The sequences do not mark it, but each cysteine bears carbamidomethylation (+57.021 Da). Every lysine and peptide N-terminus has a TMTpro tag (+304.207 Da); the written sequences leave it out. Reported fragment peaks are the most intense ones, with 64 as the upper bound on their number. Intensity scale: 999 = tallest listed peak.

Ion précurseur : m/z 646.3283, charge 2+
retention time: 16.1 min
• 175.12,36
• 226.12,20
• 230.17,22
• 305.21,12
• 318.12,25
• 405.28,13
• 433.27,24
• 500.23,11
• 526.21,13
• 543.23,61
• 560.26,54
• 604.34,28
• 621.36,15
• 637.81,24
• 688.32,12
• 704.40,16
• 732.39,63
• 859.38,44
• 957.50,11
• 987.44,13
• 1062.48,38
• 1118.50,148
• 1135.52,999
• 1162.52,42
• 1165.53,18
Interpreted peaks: y1 +R at 175.12; y4 +PQC at 560.26; y5 +Q at 688.32; y7 +GN at 859.38; b1 +Q at 433.27; b3 +GN at 604.34; b4 +Q at 732.39; b6 +PQ at 957.50; y2-NH3 at 318.12; y4-NH3 at 543.23; a1 at 405.28; a4 at 704.40; precursor-NH3++ at 637.81; cleaved tag at 305.21
Suggested sequence: QGNQPQCR, firm
Calculated monoisotopic mass: 1290.6424 Da
Matched intensity: 24%
Backbone bonds with an ion: 5 of 7
Observed mass: 1290.642 Da
Cleavage: one end was not made by the enzyme
Residues whose order the peaks leave open: G2-N3, P5-Q6

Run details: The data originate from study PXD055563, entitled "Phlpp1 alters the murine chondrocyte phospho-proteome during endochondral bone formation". Sample organism: Mus musculus. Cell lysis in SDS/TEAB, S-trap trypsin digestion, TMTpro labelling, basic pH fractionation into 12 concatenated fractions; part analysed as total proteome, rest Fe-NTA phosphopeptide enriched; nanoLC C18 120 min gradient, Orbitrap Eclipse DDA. Conditions of this sample: material: chondrocytes; extract: total protein (unenriched); fraction: 03. Proteins were digested with trypsin.